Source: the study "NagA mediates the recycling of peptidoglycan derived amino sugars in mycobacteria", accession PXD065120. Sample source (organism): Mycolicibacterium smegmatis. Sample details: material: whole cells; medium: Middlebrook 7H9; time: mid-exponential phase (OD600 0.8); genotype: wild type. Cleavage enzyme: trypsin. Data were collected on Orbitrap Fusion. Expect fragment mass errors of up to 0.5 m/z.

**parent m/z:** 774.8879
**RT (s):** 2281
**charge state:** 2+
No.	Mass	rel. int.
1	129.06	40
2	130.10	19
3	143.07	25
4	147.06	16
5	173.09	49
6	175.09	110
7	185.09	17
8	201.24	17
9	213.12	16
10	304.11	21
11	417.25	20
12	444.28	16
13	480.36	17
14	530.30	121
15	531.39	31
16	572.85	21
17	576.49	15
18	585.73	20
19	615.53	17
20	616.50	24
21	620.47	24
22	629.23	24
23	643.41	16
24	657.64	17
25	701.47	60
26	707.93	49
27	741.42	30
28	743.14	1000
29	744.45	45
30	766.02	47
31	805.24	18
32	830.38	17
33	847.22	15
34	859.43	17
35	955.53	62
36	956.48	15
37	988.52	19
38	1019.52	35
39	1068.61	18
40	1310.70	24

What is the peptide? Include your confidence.
GLM(ox)SREDVDIIER
Assignment confidence: secure, 99%
Not ruled out: -

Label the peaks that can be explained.
143.07 = a2 | 175.09 = y1 | 304.11 = y2 | 417.25 = y3 | 530.30 = y4 | 531.39 = y4 iso1 | 572.85 = y9^2+ | 616.50 = y10^2+ | 744.45 = y6 | 766.02 = parent-H2O^2+ | 1019.52 = b9

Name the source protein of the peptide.
Dihydroxy-acid dehydratase (ilvD, I7FCR6), residues 189 to 201.